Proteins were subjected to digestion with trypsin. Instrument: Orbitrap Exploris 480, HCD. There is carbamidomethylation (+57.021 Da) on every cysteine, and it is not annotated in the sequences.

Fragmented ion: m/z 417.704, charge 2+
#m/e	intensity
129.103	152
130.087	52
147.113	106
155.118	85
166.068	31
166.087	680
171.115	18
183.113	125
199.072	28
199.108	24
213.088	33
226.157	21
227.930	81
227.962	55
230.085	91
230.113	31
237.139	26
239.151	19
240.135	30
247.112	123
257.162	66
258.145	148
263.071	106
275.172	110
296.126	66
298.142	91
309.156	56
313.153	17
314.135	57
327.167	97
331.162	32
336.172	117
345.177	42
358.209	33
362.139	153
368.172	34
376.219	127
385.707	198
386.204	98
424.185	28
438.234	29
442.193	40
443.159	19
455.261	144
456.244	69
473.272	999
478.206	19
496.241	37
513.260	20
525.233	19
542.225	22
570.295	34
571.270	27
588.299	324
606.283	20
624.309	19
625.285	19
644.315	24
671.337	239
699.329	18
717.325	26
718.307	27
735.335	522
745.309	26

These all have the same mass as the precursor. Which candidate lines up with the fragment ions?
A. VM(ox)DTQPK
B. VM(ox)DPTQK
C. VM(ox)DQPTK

B, sequence VM(ox)DPTQK. b and y ions matched in the spectrum: 8 for A, 10 for B and 8 for C.

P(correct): 99%
Fragment matches:
129.103: y1-H2O
130.087: y1-NH3
147.113: y1
171.115: int PT-CO
183.113: b2-CH4SO
199.108: int PT
213.088: int DP
230.113: int TQ
237.139: y4²⁺
247.112: b2
257.162: y2-H2O
258.145: y2-NH3
263.071: int M(ox)D
275.172: y2
296.126: int DPT-H2O
298.142: b3-CH4SO
309.156: int PTQ-H2O
314.135: int DPT
327.167: int PTQ
336.172: y6-CH4SO²⁺
358.209: y3-H2O
362.139: b3
368.172: y6²⁺
376.219: y3
385.707: precursor-CH4SO²⁺
442.193: int DPTQ
455.261: y4-H2O
456.244: y4-NH3
473.272: y4
496.241: b5-CH4SO
542.225: b5-H2O
571.270: y5-NH3
588.299: y5
671.337: y6-CH4SO
717.325: y6-H2O
718.307: y6-NH3
735.335: y6